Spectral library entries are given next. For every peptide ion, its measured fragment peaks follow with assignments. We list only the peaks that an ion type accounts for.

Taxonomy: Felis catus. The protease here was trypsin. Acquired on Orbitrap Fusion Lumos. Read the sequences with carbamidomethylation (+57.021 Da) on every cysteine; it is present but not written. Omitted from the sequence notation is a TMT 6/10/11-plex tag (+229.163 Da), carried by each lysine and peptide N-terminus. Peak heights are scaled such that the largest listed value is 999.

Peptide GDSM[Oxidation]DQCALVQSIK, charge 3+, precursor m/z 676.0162
x=230.17 y=999 [intact tag]
x=376.27 y=690 [y1]
x=489.36 y=181 [y2]
x=576.39 y=431 [y3]
x=636.29 y=166 [b4]
x=704.45 y=269 [y4]
x=751.31 y=141 [b5]
x=803.51 y=244 [y5]
x=1110.44 y=207 [b8]
x=1223.52 y=86 [b9]
Confidence: 0.99

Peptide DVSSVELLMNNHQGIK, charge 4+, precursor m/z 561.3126
x=101.07 y=48 [imm Q]
x=102.05 y=165 [imm E]
x=110.07 y=175 [imm H]
x=215.14 y=86 [EL-CO internal]
x=230.17 y=234 [intact tag]
x=243.13 y=83 [EL internal]
x=252.11 y=48 [NH internal]
x=266.12 y=42 [HQ internal]
x=345.20 y=100 [b1]
x=366.15 y=37 [NNH internal]
x=376.27 y=839 [y1]
x=406.25 y=214 [y5^2]
x=416.27 y=40 [a2]
x=444.26 y=107 [b2]
x=454.76 y=54 [y6-NH3^2]
x=463.27 y=97 [y6^2]
x=489.36 y=141 [y2]
x=497.19 y=69 [MNNH internal]
x=511.78 y=95 [y7-NH3^2]
x=513.29 y=88 [b3-H2O]
x=520.29 y=209 [y7^2]
x=531.30 y=183 [b3]
x=546.38 y=665 [y3]
x=577.30 y=155 [y8-NH3^2]
x=585.81 y=614 [y8^2]
x=590.33 y=105 [a4]
x=618.33 y=891 [b4]
x=633.35 y=43 [y15^3]
x=633.84 y=155 [y9-NH3^2]
x=642.36 y=400 [y9^2]
x=656.43 y=71 [y4-H2O]
x=657.41 y=143 [y4-NH3]
x=674.44 y=412 [y4]
x=689.40 y=124 [a5]
x=690.39 y=103 [y10-NH3^2]
x=698.90 y=269 [y10^2]
x=717.40 y=448 [b5]
x=754.41 y=104 [y11-H2O^2]
x=763.42 y=111 [y11^2]
x=811.50 y=138 [y5]
x=846.44 y=999 [b6]
x=925.54 y=45 [y6]
x=959.52 y=224 [b7]
x=1039.58 y=62 [y7]
Confidence: 0.99

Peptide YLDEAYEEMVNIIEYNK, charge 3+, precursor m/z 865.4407
x=102.05 y=169 [imm E]
x=104.05 y=136 [imm M]
x=136.08 y=466 [imm Y]
x=230.17 y=618 [intact tag]
x=376.28 y=999 [y1]
x=490.32 y=230 [y2]
x=653.38 y=474 [y3]
x=750.39 y=347 [b4]
x=782.42 y=400 [y4]
x=821.42 y=661 [b5]
x=895.51 y=456 [y5]
x=984.49 y=396 [b6]
x=1104.63 y=297 [y7-H2O]
x=1113.53 y=212 [b7]
x=1122.63 y=189 [y7]
x=1242.57 y=578 [b8]
x=1373.61 y=221 [b9]
Confidence: 0.99

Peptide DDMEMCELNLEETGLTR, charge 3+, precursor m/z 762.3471
x=102.05 y=271 [imm E]
x=104.05 y=170 [imm M]
x=133.04 y=194 [imm C(cam)]
x=175.12 y=205 [y1]
x=230.17 y=510 [intact tag]
x=446.27 y=123 [y4]
x=460.22 y=180 [b2]
x=547.32 y=134 [y5]
x=591.26 y=245 [b3]
x=658.35 y=87 [y6-H2O]
x=676.36 y=330 [y6]
x=692.31 y=162 [a4]
x=720.31 y=999 [b4]
x=787.39 y=71 [y7-H2O]
x=805.40 y=566 [y7]
x=823.35 y=129 [a5]
x=851.35 y=537 [b5]
x=918.48 y=286 [y8]
x=983.38 y=77 [a6]
x=1011.37 y=203 [b6]
x=1015.50 y=169 [y9-NH3]
x=1032.53 y=419 [y9]
x=1112.42 y=102 [a7]
x=1128.59 y=77 [y10-NH3]
x=1140.42 y=493 [b7]
x=1145.61 y=70 [y10]
Confidence: 0.99